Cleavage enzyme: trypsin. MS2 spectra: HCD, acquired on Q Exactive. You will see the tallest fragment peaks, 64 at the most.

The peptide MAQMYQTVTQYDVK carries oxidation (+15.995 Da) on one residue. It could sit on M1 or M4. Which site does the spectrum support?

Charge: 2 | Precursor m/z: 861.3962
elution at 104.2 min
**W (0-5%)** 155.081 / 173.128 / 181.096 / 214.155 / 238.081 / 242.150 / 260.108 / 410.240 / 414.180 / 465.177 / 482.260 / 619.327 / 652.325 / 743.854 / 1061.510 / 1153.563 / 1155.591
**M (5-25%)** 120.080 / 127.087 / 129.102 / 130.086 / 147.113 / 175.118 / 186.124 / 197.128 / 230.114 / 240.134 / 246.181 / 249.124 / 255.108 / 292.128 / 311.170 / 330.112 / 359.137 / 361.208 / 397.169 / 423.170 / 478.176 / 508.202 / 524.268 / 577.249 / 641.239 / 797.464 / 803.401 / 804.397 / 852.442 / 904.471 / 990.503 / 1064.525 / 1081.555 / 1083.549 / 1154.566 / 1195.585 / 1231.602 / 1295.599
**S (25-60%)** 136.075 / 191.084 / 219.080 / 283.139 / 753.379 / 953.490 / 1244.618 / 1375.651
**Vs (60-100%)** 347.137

The ions b2 at 219.080, b3 at 347.137 and y11 at 1375.651 fit M1 and not M4. The location is M1: M(+15.99)AQMYQTVTQYDVK.

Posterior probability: 99%
Peaks accounted for: y1-H2O 129.102, y1-NH3 130.086, Y immonium 136.075, y1 147.113, b2-CH4SO 155.081, a2 191.084, b2 219.080, internal QT 230.114, y2 246.181, internal QM 260.108, b3-CH4SO 283.139, internal YQ 292.128, b3-NH3 330.112, b3 347.137, y3 361.208, b4-CH4SO 414.180, internal QMY 423.170, b4 478.176, internal TQYD 508.202, y4 524.268, b5 641.239, y5 652.325, y12-NH3^2+ 743.854, y6 753.379, y7 852.442, y8 953.490, y9-NH3 1064.525, y9 1081.555, y10 1244.618, y11 1375.651